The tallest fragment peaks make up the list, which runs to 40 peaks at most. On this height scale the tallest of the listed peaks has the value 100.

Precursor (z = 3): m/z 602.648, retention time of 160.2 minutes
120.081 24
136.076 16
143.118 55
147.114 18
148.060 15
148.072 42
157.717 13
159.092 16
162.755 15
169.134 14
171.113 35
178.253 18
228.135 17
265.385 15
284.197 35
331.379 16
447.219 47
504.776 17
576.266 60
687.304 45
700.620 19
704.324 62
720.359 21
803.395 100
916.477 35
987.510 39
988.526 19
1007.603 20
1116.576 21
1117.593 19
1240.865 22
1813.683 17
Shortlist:
1. GILASFTEAIVQEANDK | 99%
Modified residues: none; Calculated monoisotopic mass: 1804.9207 Da; Intensity explained: 62%; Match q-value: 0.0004; Source protein: Aldehyde dehydrogenase domain-containing protein (alh-12, Q7Z1Q3); Residues: 304-320; Species: Caenorhabditis elegans; Residues the ladder does not order: G1-I2, A4-E8, A14-D16
Peak identities:
  120.081 immonium F
  143.118 a2
  147.114 y1
  171.113 b2
  228.135 internal VQ
  284.197 b3
  447.219 y4
  576.266 y5
  687.304 y6-17
  704.324 y6
  803.395 y7
  916.477 y8
  987.510 y9

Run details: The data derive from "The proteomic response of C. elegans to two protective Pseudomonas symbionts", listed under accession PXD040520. Organism of origin: Caenorhabditis elegans. About 1,500 worms per replicate were lysed with SDS/guanidinium buffer, sonicated with glass beads, reduced, alkylated and digested by SP3. Label-free DDA HCD nanoLC-MS/MS used a 2 h gradient on a 50 cm C18 column with an Orbitrap Fusion Lumos. Sample details: material: whole body; genotype: wild type; treatment: Pseudomonas lurida MYb11; time: 12 h post L4 (young adult); medium: peptone-free medium plates. The sample was digested using trypsin. Spectra were recorded on Orbitrap Fusion Lumos using HCD fragmentation.